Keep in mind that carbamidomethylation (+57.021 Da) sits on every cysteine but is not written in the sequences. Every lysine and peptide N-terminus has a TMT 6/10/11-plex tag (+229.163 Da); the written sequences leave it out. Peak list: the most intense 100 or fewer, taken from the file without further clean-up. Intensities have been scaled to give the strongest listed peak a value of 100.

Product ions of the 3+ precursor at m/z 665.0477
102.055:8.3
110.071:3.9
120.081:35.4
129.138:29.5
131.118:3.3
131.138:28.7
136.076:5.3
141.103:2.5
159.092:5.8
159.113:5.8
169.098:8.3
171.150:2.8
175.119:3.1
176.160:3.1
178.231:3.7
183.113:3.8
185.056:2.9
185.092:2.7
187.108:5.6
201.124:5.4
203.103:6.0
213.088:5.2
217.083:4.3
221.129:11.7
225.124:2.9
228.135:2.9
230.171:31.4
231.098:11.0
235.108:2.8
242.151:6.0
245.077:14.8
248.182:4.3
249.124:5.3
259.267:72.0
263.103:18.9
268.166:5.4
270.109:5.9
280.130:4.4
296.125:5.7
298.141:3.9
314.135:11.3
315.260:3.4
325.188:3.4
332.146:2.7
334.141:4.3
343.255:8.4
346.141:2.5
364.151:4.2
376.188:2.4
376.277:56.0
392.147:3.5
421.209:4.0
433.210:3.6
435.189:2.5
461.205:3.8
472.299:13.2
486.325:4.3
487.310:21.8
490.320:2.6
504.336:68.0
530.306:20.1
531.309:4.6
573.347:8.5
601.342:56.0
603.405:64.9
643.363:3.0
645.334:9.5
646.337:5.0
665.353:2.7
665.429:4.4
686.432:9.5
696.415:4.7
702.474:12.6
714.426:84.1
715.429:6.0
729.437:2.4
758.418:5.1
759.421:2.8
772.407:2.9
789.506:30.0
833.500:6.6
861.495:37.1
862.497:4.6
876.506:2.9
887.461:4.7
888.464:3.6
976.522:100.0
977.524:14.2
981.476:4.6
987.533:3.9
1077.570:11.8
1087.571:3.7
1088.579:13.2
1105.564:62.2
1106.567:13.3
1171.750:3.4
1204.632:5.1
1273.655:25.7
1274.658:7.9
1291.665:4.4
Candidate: LEELFDEVSVVQK (secure, 99%)
PTMs: only the fixed ones; Mass error: +1.4 ppm; Intensity explained: 73%; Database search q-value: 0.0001; Protein: Uncharacterized protein YbxB (ybxB, P37872); Protein's organism: Bacillus subtilis
Assignments: immonium E (102.055), immonium F (120.081), tag reporter (129.138), tag reporter (131.138), VS-28 internal (159.113), VS-18 internal (169.098), VS internal (187.108), DE-28 internal (217.083), VQ internal (228.135), cleaved tag (230.171), FD-28 internal (235.108), DE internal (245.077), FD internal (263.103), a1 (315.260), b1 (343.255), LFD internal (376.188), y1 (376.277), FDE internal (392.147), b2 (472.299), y2-18 (486.325), y2-17 (487.310), y2 (504.336), a3 (573.347), b3 (601.342), y3 (603.405), a4 (686.432), b4-18 (696.415), y4 (702.474), b4 (714.426), b4 M+1 (715.429), y5 (789.506), a5 (833.500), b5 (861.495), b5 M+1 (862.497), b6 (976.522), b6 M+1 (977.524), a7 (1077.570), b7 (1105.564), b7 M+1 (1106.567), b8 (1204.632), b9-18 (1273.655), b9-18 M+1 (1274.658), b9 (1291.665)

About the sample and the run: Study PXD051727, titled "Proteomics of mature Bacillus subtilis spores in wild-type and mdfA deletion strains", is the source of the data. Derived from Bacillus subtilis PY79. Sample conditions: strain: PY79; material: mature spores; extract: high pH reversed-phase peptide fraction; fraction: 4. The digestion used trypsin. The mass spectrometer used for acquisition was Orbitrap Fusion.